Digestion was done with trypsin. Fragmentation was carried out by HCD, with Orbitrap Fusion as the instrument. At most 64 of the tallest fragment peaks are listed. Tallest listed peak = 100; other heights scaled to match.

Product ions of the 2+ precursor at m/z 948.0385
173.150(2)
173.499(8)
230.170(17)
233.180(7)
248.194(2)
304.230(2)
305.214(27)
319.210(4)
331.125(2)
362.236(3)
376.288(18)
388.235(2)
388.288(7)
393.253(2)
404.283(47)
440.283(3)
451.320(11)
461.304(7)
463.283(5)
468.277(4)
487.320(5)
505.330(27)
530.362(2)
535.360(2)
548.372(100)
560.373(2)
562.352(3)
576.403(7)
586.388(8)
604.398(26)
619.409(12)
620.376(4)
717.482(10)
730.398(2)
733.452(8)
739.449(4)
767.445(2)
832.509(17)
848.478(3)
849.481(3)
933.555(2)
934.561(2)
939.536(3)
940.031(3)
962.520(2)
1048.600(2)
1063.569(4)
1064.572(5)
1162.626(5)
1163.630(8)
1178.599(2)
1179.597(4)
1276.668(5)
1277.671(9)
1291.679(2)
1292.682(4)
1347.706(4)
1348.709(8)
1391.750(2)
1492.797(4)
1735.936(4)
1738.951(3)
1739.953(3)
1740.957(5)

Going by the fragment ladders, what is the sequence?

For precursor m/z 948.0385 and charge 2+: neutral mass 1894.062 Da.

y-ion ladder, read starting at the C-terminus, from H2O plus a proton (19.018):
y1 451.320: +432.302 = K(+304.21)
y2 548.372: +97.052 = P
y3 619.409: +71.037 = A
y4 733.452: +114.043 = N
y5 848.478: +115.026 = D
y6 962.520: +114.042 = N
y7 1063.569: +101.049 = T
y8 1178.599: +115.030 = D
y9 1291.679: +113.080 = L/I
From the last y ion to the intact peptide (MH+): 603.39 = a gap (residues unknown)

b ladder from the N-terminus, baseline proton = 1.007:
b1 404.283: +403.276 = V with the terminal +304.21
b2 505.330: +101.047 = T
b3 604.398: +99.068 = V
b4 717.482: +113.084 = L/I
b5 832.509: +115.027 = D
b6 933.555: +101.046 = T
b8 1162.626: +229.071 = a gap (could be D + N, in either order)
b9 1276.668: +114.042 = N
b10 1347.706: +71.038 = A
Interval from the last b ion to the full peptide (MH+ less H2O): 529.35 = a gap (could be K(+304.21) + P, in either order)

matched_peptide = [TMTpro]-VTVLDTNDNAPK[TMTpro]; calculated_mass = 1894.066 Da. Caveat: nothing in these steps tells L from I.

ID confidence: 0.99
What each peak is: [(305.214, "cleaved tag"), (331.125, "int DTN"), (376.288, "a1"), (404.283, "b1"), (451.320, "y1"), (487.320, "b2-H2O"), (505.330, "b2"), (530.362, "y2-H2O"), (548.372, "y2"), (576.403, "a3"), (586.388, "b3-H2O"), (604.398, "b3"), (619.409, "y3"), (717.482, "b4"), (733.452, "y4"), (832.509, "b5"), (848.478, "y5"), (849.481, "y5 isotope"), (933.555, "b6"), (934.561, "b6 isotope"), (962.520, "y6"), (1063.569, "y7"), (1064.572, "y7 isotope"), (1162.626, "b8"), (1178.599, "y8"), (1276.668, "b9"), (1291.679, "y9"), (1347.706, "b10")]